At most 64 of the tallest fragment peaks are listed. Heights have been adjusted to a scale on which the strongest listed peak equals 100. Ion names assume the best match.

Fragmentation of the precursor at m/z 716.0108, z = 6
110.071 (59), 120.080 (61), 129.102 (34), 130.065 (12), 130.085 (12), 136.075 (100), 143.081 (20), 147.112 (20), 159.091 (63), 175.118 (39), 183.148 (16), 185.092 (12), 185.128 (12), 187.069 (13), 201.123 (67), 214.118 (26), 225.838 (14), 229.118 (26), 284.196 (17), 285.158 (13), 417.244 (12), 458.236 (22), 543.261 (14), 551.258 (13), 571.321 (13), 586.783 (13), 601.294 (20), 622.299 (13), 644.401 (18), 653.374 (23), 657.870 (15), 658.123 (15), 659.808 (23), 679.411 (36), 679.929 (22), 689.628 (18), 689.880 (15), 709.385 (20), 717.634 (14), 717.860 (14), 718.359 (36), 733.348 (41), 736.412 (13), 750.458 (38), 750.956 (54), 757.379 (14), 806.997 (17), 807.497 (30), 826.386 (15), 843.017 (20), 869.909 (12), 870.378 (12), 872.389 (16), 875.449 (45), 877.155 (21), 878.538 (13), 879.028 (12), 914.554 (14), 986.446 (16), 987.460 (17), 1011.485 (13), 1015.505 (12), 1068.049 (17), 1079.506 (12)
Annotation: 175.118 -> y_1; 417.244 -> y_3; 653.374 -> y_5; 659.808 -> y_10^2; 733.348 -> y_11^2; 826.386 -> y_12^2; 551.258 -> y_12^3; 869.909 -> y_13^2; 458.236 -> b_4; 571.321 -> b_5; 757.379 -> b_7; 986.446 -> b_9; 543.261 -> b_10^2; 1011.485 -> b_18^2; 1068.049 -> b_19^2; 110.071 -> imm(H); 120.080 -> imm(F); 136.075 -> imm(Y); 159.091 -> imm(W)
Interpretation: RSVDLGEDNVTEQTNHIIIPSYASWFDYNC(+57.02)IHVIER
Confidence in the match: fairly confident, 90%
PTMs: carbamidomethylation on C30 | Error: -5.3 ppm | Share of listed intensity explained: 38% | Cleavages seen: 14 of 35 | Protein: SWI/SNF complex subunit SMARCC1 (SMARCC1, Q92922) | Protein positions: 433-468 | Species: Homo sapiens | Precursor neutral mass: 4290.021 Da

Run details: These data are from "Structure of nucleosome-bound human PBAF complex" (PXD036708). Sample source (organism): Homo sapiens. Sample details: strain: Expi293F; material: purified recombinant PBAF complex bound to acetylated nucleosome; treatment: DSS cross-linking with ADP-BeF3. enzyme=trypsin. Instrument and fragmentation method: Q Exactive, HCD.